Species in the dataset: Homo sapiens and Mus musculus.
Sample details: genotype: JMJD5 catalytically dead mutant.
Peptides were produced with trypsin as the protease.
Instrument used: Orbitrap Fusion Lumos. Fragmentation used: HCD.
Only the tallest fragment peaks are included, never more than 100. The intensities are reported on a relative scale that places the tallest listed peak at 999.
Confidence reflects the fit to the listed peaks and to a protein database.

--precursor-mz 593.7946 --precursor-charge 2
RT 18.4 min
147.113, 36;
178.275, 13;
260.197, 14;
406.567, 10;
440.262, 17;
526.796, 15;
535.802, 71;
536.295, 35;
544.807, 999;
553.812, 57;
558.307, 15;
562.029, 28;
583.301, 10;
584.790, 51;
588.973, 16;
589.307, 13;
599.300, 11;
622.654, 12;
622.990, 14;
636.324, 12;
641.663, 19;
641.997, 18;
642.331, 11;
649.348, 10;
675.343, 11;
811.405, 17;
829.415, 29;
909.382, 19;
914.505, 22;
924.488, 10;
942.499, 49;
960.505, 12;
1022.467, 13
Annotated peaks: 147.113 [y1+], 260.197 [y2+], 649.348 [y6+], 440.262 [b4-H3PO4+], 829.415 [b8-H3PO4+], 909.382 [b8-H2O+], 942.499 [b9-H3PO4+], 1022.467 [b9-H2O+], 544.807 [p-H3PO4++], 584.790 [p-H2O++]
Top candidate: RTIS[+79.9663]QSSSLK
Conf.: low
Next best: RT[+79.9663]ISQSSSLK (very low)